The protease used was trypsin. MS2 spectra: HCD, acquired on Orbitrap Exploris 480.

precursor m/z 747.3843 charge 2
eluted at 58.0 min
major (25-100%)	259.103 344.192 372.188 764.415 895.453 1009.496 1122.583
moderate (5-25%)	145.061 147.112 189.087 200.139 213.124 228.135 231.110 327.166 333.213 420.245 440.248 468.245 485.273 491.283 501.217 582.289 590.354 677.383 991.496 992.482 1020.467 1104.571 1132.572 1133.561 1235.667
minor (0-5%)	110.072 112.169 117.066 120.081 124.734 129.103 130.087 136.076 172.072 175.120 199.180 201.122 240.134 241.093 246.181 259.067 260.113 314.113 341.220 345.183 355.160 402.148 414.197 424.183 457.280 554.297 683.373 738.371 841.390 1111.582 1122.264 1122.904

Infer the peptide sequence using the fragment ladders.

Taking the precursor at m/z 747.3843 with its charge of 2+, we get a neutral mass of 1492.754 Da.

In the y series, reading runs from the C-terminus and begins at water plus a proton (19.018):
y1 147.112: +128.094 = K
y2 246.181: +99.069 = V
y3 333.213: +87.032 = S
y4 420.245: +87.032 = S
y5 491.283: +71.038 = A
y6 590.354: +99.071 = V
y7 677.383: +87.029 = S
y8 764.415: +87.032 = S
y9 895.453: +131.038 = M
y10 1009.496: +114.043 = N
y11 1122.583: +113.087 = L/I
y12 1235.667: +113.084 = L/I
Taking the last y ion from MH+ leaves 258.09 = a mass that would fit E + E

b ions, from the N-terminus, starting at a proton (1.007):
b2 145.061: +144.054 = possibly G + S (order not shown)
b3 259.103: +114.042 = N
b4 372.188: +113.085 = L/I
b5 485.273: +113.085 = L/I

Partial sequence: [144.054]NLLNMSSVASSVK. Leu and Ile weigh the same, so both are written L.

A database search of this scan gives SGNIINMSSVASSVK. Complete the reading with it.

SG weighs 144.053, for the gap of 144.054.
The peptide's calculated mass is 1492.756 Da.

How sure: almost certain, 99%
Assignments: 117.066 -> a2+; 129.103 -> y1-H2O+; 130.087 -> y1-NH3+; 145.061 -> b2+; 147.112 -> y1+; 172.072 -> int(GN); 200.139 -> int(NI-CO); 228.135 -> int(NI); 231.110 -> a3+; 241.093 -> b3-H2O+; 246.181 -> y2+; 259.103 -> b3+; 333.213 -> y3+; 341.220 -> int(NII); 344.192 -> a4+; 355.160 -> b4-NH3+; 372.188 -> b4+; 420.245 -> y4+; 457.280 -> a5+; 468.245 -> b5-NH3+; 485.273 -> b5+; 491.283 -> y5+; 582.289 -> b6-NH3+; 590.354 -> y6+; 677.383 -> y7+; 764.415 -> y8+; 895.453 -> y9+; 991.496 -> y10-H2O+; 1009.496 -> y10+; 1104.571 -> y11-H2O+; 1122.583 -> y11+; 1235.667 -> y12+